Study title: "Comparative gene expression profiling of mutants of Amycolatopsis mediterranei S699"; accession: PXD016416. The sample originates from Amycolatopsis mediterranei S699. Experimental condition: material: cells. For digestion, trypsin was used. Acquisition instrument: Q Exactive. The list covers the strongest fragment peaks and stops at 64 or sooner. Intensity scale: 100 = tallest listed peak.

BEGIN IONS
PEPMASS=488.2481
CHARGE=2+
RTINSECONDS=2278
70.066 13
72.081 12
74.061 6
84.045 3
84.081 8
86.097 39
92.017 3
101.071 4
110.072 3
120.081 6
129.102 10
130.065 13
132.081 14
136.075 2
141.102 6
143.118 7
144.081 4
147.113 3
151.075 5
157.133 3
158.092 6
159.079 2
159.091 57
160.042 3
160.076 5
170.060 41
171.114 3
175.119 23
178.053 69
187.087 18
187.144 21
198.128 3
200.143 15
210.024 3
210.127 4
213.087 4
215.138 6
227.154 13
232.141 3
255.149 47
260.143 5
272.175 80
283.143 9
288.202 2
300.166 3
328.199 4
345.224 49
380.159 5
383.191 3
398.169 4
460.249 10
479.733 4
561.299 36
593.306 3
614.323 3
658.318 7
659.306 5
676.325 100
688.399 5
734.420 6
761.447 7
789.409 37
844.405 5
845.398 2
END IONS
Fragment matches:
* 175.119 = y(1) +R
* 288.202 = y(2) +L
* 345.224 = y(3) +G
* 460.249 = y(4) +D
* 561.299 = y(5) +T
* 676.325 = y(6) +D
* 789.409 = y(7) +I
* 300.166 = b(2) +WI
* 158.092 = y(1)-NH3
* 328.199 = y(3)-NH3
* 658.318 = y(6)-H2O
* 272.175 = a(2)
* 479.733 = precursor-NH3++
* 143.118 = GL-CO internal
* 171.114 = GL internal
* 74.061 = imm(T)
* 86.097 = imm(L/I)
* 159.091 = imm(W)
Sequence: WIDTDGLR
Match probability: 99%
Other candidates: none
Mods: none
Formula: C43H66N12O14
Calculated mass: 974.4821 Da
Mass error: -0.5 ppm
Share of listed intensity explained: 52%
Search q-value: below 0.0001
Protein: N-ethylammeline chlorohydrolase (RAM_47565, A0A9R0P7W5)